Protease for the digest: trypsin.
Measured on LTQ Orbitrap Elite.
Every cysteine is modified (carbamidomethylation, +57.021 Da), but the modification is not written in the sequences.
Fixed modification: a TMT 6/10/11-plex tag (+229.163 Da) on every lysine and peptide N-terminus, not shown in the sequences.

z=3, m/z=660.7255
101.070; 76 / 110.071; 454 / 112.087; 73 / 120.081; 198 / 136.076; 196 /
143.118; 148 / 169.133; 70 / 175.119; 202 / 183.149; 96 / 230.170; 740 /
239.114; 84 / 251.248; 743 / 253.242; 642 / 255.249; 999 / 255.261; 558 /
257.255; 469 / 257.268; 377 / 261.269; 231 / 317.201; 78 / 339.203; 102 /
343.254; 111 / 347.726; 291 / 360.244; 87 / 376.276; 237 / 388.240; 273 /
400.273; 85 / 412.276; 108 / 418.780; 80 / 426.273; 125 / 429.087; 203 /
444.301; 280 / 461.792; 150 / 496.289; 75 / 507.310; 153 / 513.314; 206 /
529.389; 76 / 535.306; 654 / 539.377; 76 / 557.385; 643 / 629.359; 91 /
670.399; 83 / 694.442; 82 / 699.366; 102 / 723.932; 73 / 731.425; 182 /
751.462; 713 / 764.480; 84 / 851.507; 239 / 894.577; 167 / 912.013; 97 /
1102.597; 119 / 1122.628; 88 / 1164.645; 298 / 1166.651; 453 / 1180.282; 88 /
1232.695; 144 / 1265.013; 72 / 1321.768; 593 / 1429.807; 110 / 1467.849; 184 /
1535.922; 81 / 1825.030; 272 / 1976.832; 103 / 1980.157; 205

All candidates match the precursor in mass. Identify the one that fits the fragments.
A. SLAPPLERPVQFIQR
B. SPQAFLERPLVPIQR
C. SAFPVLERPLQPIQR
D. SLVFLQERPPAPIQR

C, i.e. SAFPVLERPLQPIQR.

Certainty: almost certain
Matched peaks: Imm-Q at 101.07, Imm-R-NH3 at 112.09, Imm-F at 120.08, y1+ at 175.12, tag ion at 230.17, b1+ at 317.20, internal PLQ at 339.20, a2+ at 360.24, b2+ at 388.24, y4-NH3+ at 496.29, a3+ at 507.31, y4+ at 513.31, b3+ at 535.31, b10++ at 670.40, b5+ at 731.43, y7+ at 851.51, b10-H2O+ at 1321.77, b11+ at 1467.85, precursor+ at 1980.16